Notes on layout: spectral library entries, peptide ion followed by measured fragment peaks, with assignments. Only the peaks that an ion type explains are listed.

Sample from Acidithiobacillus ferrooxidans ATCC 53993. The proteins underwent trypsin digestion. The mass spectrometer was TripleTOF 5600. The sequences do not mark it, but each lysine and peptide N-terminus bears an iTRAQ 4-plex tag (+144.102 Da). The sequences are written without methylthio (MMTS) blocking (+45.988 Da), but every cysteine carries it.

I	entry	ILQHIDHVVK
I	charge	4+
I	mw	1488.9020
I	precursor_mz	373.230
        m/z  norm. int.  annotation
===================================
     110.07         100  immonium H
     230.20          15          a1
     253.09          17     int(DH)
     258.20          26          b1
     291.22          91          y1
     366.18          15    int(HID)
     371.28          15          b2
     390.29          58          y2
     471.34          11          a3
     489.36          11          y3
     499.33          33          b3
     619.37           4      b4-NH3
     626.40           2          y4
     636.40          12          b4
     741.44           3          y5
     864.51          16          b6
$$$$
P(correct): 0.99

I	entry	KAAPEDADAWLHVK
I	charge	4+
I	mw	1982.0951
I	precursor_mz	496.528
        m/z  norm. int.  annotation
===================================
     110.07          36  immonium H
     145.11          26     tag ion
     159.09          56  immonium W
     291.22         100          y1
     342.13          13    int(PED)
     389.31           9          a1
     390.28          60          y2
     393.24          10      b5(2+)
     488.34          19          b2
     527.34          36          y3
     531.39          15          a3
     559.38          20          b3
     640.42          16          y4
     900.51          19          b6
    1086.56          31          b8
$$$$
P(correct): 0.99

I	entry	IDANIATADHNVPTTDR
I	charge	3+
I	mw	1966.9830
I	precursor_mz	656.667
        m/z  norm. int.  annotation
===================================
     110.07          26  immonium H
     175.12          11          y1
     252.11          11     int(HN)
     351.18           8    int(HNV)
     373.21          23          b2
     391.20           9          y3
     444.25          21          b3
     554.26           7 y10-H2O(2+)
     558.30         100          b4
     571.28           7      y5-H2O
     572.26          20      y5-NH3
     589.29          72          y5
     654.35           9      b5-NH3
     671.38          46          b5
     688.36          29          y6
     742.43          23          b6
     802.41          37          y7
     843.46           7          b7
     939.48          24          y8
    1029.53          15          b9
    1054.48           8          y9
    1125.55           7         y10
    1280.63           8         b11
    1297.63          15         y12
$$$$
P(correct): 0.99

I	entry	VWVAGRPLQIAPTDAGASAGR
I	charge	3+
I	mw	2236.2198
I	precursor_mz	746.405
        m/z  norm. int.  annotation
===================================
     244.18          23          b1
     286.15          18      y3-NH3
     303.18          27          y3
     314.13          16    int(PTD)
     430.25          22          b2
     501.32          14          a3
     518.27          18          y6
     535.27          14 y12-NH3(2+)
     572.28          14      y7-NH3
     589.30         100          y7
     668.40          29     b11(2+)
     704.33          28          y8
     805.40          19          y9
     902.43          86         y10
     973.46          50         y11
    1086.54          30         y12
    1151.69          34          b9
    1424.74          42         y15
    1637.85          23         y17
    1708.93          29         y18
    1807.97          35         y19
$$$$
P(correct): 0.99